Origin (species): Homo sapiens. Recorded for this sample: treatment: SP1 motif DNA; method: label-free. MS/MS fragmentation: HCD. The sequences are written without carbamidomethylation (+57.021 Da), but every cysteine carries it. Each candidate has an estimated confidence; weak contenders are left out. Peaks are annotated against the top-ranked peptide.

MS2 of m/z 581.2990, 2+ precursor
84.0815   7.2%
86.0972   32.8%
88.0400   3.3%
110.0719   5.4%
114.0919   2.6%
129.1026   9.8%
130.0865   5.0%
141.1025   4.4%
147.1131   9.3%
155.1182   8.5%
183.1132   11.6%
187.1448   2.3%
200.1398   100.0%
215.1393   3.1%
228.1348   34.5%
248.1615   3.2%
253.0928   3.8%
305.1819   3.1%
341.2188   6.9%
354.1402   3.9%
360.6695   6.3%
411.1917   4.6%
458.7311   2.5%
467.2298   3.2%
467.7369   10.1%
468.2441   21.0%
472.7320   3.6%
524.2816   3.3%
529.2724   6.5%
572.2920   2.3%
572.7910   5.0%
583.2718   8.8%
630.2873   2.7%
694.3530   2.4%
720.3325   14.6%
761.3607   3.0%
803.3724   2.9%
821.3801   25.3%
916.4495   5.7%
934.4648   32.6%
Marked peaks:
y1 147.1131
y2 248.1615
y3 305.1819
y4 468.2441
y5 583.2718
y6 720.3325
y6(2+) 360.6695
y7 821.3801
y7(2+) 411.1917
y8 934.4648
y8(2+) 467.7369
y9(2+) 524.2816
b2 228.1348
b3 341.2188
b6 694.3530
y1-18 129.1026
y1-17 130.0865
y7-18 803.3724
y8-18 916.4495
y8-18(2+) 458.7311
a2 200.1398
parent-18(2+) 572.2920
parent-17(2+) 572.7910
LT-28 internal 187.1448
LT internal 215.1393
HD internal 253.0928
THD internal 354.1402
imm. K-17 84.0815
imm. L/I 86.0972
imm. D 88.0400
imm. H 110.0719
What it could be:
* NILTHDYGTK [99%]
Molecular formula: C51H80N14O17 | Matched intensity: 89% | Bond coverage: 9 of 9 | Observed mass: 1160.583 Da | Stretches of unproven order: none